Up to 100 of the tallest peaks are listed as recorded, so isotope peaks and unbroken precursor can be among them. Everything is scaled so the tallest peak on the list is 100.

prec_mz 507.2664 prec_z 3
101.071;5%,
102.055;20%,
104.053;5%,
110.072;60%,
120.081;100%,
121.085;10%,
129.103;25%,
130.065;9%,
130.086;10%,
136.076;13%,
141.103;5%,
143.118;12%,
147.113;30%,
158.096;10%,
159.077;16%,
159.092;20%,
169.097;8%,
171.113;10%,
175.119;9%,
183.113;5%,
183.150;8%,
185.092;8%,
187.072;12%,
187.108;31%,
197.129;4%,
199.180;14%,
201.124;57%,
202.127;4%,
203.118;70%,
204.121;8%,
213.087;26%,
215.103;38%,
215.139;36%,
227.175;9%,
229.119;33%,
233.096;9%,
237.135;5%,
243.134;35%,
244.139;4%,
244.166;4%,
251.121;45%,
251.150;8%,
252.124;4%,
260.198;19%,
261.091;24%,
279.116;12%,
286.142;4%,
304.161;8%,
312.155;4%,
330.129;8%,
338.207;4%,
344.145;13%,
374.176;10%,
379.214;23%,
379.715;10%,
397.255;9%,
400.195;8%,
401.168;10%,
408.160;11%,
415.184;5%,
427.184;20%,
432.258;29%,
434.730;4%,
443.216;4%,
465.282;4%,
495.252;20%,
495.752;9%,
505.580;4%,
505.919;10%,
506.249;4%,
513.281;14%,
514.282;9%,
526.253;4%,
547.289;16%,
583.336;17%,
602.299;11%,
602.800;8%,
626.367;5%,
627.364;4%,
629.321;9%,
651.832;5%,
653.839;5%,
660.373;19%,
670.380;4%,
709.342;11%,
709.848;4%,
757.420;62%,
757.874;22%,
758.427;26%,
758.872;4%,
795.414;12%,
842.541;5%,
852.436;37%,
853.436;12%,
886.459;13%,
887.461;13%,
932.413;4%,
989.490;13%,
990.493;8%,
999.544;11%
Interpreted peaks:
* 120.081 = immonium F
* 757.420 = y6
* 251.121 = a2
* 147.113 = y1
* 432.258 = y3
* 758.427 = y6 isotope
* 129.103 = y1-H2O
* 379.214 = y6²⁺
* 102.055 = immonium E
* 660.373 = y5
* 547.289 = y4
* 886.459 = y7
* 887.461 = y7 isotope
* 279.116 = b2
* 999.544 = y8
* 408.160 = b3
* 130.086 = y1-NH3
* 121.085 = immonium F isotope
* 374.176 = internal MEL
* 379.715 = y6²⁺ isotope
* 104.053 = immonium M
* 434.730 = y7-H2O²⁺
* 252.124 = a2 isotope
Top hit: FMELLEPLN(+0.98)ERK (firm, 99%)
Molecular formula: C68H110N16O21S | Calculated monoisotopic mass: 1518.7752 Da | Error: +1.4 ppm | Bond coverage: 9 of 11 | From protein: Spectrin beta chain, non-erythrocytic 1 (SPTBN1, Q01082) | Residues: 1467-1478

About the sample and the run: The material is from Homo sapiens. Recorded for this sample: material: cells; extract: HLA class I bound peptides (immunoprecipitation); fraction: SCX fraction 2. Dissociation method: HCD.